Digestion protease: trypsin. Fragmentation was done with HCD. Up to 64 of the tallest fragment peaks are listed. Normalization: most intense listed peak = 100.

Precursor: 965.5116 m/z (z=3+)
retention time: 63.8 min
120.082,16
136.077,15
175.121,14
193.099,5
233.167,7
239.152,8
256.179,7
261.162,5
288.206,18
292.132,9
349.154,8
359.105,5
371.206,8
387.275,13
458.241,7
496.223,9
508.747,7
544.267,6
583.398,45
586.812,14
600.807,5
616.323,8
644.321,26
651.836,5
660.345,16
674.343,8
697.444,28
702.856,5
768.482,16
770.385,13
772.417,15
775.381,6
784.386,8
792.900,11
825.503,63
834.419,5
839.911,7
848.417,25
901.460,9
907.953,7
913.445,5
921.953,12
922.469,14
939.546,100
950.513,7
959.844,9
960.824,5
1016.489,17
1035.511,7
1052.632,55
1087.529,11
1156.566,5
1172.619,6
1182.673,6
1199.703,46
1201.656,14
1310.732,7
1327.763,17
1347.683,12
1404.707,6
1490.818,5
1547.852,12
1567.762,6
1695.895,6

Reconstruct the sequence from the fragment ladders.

For the precursor at m/z 965.5116 in charge state 3+, the neutral mass is 2893.513 Da.

From the C-terminus, the y series, with water plus one proton (19.018) as its origin:
y1 175.121: +156.103 = R
y2 288.206: +113.085 = L/I
y3 387.275: +99.069 = V
y5 583.398: +196.123 = possibly P + V
y6 697.444: +114.046 = N
y7 768.482: +71.038 = A
y8 825.503: +57.021 = G
y9 939.546: +114.043 = N
y10 1052.632: +113.086 = L/I
y11 1199.703: +147.071 = F
y12 1327.763: +128.060 = Q
y13 1490.818: +163.055 = Y
y14 1547.852: +57.034 = G
Going from the last y ion to the whole peptide (MH+): 1346.67 = an unresolved gap

b series (read from the N-terminus; start 1.007, a proton):
b2 256.179: +255.172 = possibly R + V
b3 371.206: +115.027 = D
b4 458.241: +87.035 = S
b5 644.321: +186.080 = W
b6 772.417: +128.096 = K
b7 901.460: +129.043 = E
b8 1016.489: +115.029 = D
b9 1087.529: +71.040 = A
b11 1347.683: +260.154 = possibly F + L/I
b12 1404.707: +57.024 = G
b13 1567.762: +163.055 = Y

Combined: [255.172]DSWKEDA[260.154]GYQFLNGAN[196.123]VLR. These steps give only the mass of each gap. Any L could be I.

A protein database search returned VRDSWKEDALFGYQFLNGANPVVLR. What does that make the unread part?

Gap 255.172 -> VR (255.170)
Gap 260.154 -> LF (260.152)
Gap 196.123 -> PV (196.121)
The whole peptide comes to 2893.488 Da, against 2893.513 measured.

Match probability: 0.99
Fragment ions: immonium F at 120.082 | immonium Y at 136.077 | y1 at 175.121 | int. LF-CO at 233.167 | b2-NH3 at 239.152 | b2 at 256.179 | int. LF at 261.162 | y2 at 288.206 | int. YQ at 292.132 | int. GYQ at 349.154 | b3 at 371.206 | y3 at 387.275 | b4 at 458.241 | int. FGYQ at 496.223 | b8++ at 508.747 | b9++ at 544.267 | y5 at 583.398 | b10++ at 600.807 | a5 at 616.323 | b5 at 644.321 | b11++ at 674.343 | y6 at 697.444 | b12++ at 702.856 | y7 at 768.482 | b6 at 772.417 | b13-H2O++ at 775.381 | b13++ at 784.386 | y8 at 825.503 | b14-NH3++ at 839.911 | b14++ at 848.417 | b7 at 901.460 | b15-NH3++ at 913.445 | b15++ at 921.953 | y9 at 939.546 | precursor-NH3+++ at 959.844 | b8 at 1016.489 | b17++ at 1035.511 | y10 at 1052.632 | b9 at 1087.529 | b20++ at 1156.566 | y11-NH3 at 1182.673 | y11 at 1199.703 | y12-NH3 at 1310.732 | y12 at 1327.763 | b11 at 1347.683 | b12 at 1404.707 | y13 at 1490.818 | y14 at 1547.852 | b13 at 1567.762